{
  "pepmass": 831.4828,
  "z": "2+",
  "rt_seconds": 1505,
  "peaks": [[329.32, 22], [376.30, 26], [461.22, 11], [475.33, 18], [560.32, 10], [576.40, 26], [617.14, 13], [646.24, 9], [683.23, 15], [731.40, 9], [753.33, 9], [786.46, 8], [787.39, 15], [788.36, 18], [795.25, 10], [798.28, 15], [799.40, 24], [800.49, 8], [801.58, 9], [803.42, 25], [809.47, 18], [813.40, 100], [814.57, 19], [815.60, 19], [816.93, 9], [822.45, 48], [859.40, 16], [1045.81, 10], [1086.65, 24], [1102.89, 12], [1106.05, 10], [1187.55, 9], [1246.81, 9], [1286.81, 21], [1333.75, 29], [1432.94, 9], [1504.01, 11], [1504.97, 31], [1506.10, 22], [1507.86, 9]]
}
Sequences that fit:
1) [+229.1629]-VSGSGGGGAGK[+42.0106]TVK[+229.1629] [confident]
Formula: C65[13C]8H126N18[15N]2O23
Calculated mass: 1660.9514 Da
Precursor error: -0.2 ppm
Matched intensity: 49%
Backbone bonds with an ion: 10 of 13
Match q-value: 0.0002
Protein's organism: Homo sapiens
Residues the ladder does not order: G3-S4, G10-K11
Peaks accounted for: b(1) = 329.32, y(1) = 376.30, y(2) = 475.33, b(4) = 560.32, y(3) = 576.40, b(5) = 617.14, a(6) = 646.24, b(7) = 731.40, y(5)-NH3 = 786.46, b(8) = 788.36, y(5) = 803.42, precursor-H2O^2+ = 822.45, b(9) = 859.40, y(9) = 1045.81, b(11) = 1086.65, y(10) = 1102.89, b(12) = 1187.55, y(12) = 1246.81, b(13) = 1286.81, y(13) = 1333.75

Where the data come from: Species of origin: Homo sapiens. Conditions of this sample: material: cells; health: high grade serous ovarian cancer; extract: acetyl-lysine peptide enrichment (acetylome); multiplexed conditions: cell line pairs (platinum-sensitive and resistant), carboplatin 8 h, 24 h or vehicle, plus bridge channel. Enzyme used for proteolysis: trypsin. Fragment spectra were generated by CID and measured on Orbitrap Fusion. Fragments were measured at unit resolution, so match them within 0.5 m/z.